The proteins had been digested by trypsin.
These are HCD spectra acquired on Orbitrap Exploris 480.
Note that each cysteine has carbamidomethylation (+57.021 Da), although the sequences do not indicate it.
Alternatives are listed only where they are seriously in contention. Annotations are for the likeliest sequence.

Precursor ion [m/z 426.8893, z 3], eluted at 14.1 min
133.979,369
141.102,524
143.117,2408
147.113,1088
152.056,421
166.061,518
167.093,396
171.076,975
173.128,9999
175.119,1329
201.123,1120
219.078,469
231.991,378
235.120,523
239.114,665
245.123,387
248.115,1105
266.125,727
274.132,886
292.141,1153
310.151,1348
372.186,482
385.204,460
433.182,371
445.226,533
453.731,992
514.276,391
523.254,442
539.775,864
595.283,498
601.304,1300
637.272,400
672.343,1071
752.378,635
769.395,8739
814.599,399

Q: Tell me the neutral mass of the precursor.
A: 1277.646 Da, obtained as 3 × (m/z − 1.00728).

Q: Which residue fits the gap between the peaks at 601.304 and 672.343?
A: Measured gap 71.039 versus residue mass 71.037: a match to alanine (A).

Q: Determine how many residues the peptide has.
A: The peptide has 12 residues.

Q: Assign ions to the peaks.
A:
175.119,y1
514.276,y4
601.304,y5
672.343,y6
769.395,y7
385.204,y7++
453.731,y8++
539.775,y10++
201.123,b2
173.128,a2
235.120,int HP
239.114,int TH
292.141,int ATH-H2O
310.151,int ATH
595.283,int PASTTH

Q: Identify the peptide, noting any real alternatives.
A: SLATHPASTTHR (0.99)

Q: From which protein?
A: O-acetylhomoserine/O-acetylserine sulfhydrylase (metY, Q1LEF8), residues 380 to 391.

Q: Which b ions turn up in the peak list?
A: b2.